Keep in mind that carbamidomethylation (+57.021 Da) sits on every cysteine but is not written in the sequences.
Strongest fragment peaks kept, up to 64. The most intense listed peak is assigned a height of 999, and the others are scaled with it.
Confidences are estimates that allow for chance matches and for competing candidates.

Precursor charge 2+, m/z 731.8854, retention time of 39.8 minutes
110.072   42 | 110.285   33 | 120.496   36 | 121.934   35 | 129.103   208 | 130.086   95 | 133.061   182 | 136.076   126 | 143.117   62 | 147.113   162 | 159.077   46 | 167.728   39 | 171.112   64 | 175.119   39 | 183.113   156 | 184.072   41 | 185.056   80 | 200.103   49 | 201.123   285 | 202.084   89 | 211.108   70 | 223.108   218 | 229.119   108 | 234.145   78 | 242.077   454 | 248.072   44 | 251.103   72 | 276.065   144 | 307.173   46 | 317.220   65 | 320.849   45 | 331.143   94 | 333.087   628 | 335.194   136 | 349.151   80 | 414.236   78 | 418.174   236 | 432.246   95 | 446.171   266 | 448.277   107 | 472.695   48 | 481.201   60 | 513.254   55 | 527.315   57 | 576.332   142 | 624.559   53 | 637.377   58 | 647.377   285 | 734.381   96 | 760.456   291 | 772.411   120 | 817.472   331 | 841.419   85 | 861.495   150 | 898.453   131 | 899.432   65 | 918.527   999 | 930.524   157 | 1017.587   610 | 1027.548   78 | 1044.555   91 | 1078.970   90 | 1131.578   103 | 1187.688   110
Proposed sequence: DCGLVTGSLKDGIK [very strong]
PTMs: only the fixed ones
Chemical formula: C61H107N17O22S
Calculated monoisotopic mass: 1461.7497 Da
Explained intensity: 54%
Cleavages seen: 9 of 13
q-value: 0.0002
Species: Candida albicans
Order not fixed by the main ion series: D1-C2, S8-K10, G12-I13
Fragment matches: 918.527 = y9, 333.087 = b3, 1017.587 = y10, 817.472 = y8, 760.456 = y7, 201.123 = int(VT), 446.171 = b4, 418.174 = a4, 129.103 = y1-H2O, 147.113 = y1, 183.113 = int(VT-H2O), 276.065 = b2, 130.086 = y1-NH3, 432.246 = y4, 331.143 = int(CGL), 414.236 = y4-H2O, 317.220 = y3, 171.112 = int(GL), 143.117 = int(GL-CO), 159.077 = int(TG), 248.072 = a2

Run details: Sample species: Candida albicans. Sample details: strain: T0; genotype: wild type; material: cells; medium: YPD; time: exponential phase (OD 1.0-1.5). The proteins were cleaved with trypsin. What were the spectra measured on? Q Exactive.